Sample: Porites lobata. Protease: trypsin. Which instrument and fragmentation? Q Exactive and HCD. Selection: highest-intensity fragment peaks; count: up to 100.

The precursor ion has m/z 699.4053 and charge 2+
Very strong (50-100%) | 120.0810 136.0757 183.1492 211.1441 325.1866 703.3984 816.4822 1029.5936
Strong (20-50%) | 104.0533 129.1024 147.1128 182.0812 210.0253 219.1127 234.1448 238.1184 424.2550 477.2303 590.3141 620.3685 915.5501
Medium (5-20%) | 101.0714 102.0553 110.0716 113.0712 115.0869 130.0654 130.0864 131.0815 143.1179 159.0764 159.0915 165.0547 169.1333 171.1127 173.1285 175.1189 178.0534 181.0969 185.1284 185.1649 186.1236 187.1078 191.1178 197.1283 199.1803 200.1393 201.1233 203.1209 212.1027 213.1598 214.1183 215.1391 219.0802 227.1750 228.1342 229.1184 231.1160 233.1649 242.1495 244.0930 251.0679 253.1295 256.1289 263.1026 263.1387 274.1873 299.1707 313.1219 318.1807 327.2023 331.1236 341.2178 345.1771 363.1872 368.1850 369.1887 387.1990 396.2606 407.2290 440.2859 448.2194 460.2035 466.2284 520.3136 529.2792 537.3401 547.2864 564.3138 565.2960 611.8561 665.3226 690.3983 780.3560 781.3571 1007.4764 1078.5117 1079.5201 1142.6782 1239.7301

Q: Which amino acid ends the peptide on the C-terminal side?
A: K, that is, lysine.

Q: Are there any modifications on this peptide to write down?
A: Negative.

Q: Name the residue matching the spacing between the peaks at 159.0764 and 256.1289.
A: The residue mass of proline (P) is 97.0528, which matches the gap of 97.0525.

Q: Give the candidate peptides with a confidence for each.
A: GTPLNVLLLNESK - confident

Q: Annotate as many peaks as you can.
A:
immonium E	102.0553
y1-H2O	129.1024
y1-NH3	130.0864
a2	131.0815
y1	147.1128
b2	159.0764
a3	228.1342
y2	234.1448
b3-H2O	238.1184
b3	256.1289
int PLN	325.1866
int LNV	327.2023
int NES	331.1236
int LLN	341.2178
y3-H2O	345.1771
y3	363.1872
int PLNV	424.2550
int LNVL	440.2859
y4-NH3	460.2035
b5-NH3	466.2284
y4	477.2303
int PLNVL	537.3401
b6-H2O	564.3138
b6-NH3	565.2960
y5	590.3141
y11-NH3++	611.8561
y11++	620.3685
precursor-H2O++	690.3983
y6	703.3984
y7	816.4822
y8	915.5501
y9	1029.5936
y10	1142.6782
y11	1239.7301

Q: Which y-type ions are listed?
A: y1, y2, y3, y4, y5, y6, y7, y8, y9, y10 and y11.

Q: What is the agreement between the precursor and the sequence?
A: We calculate m/z 699.4036, so the error is +2.5 ppm.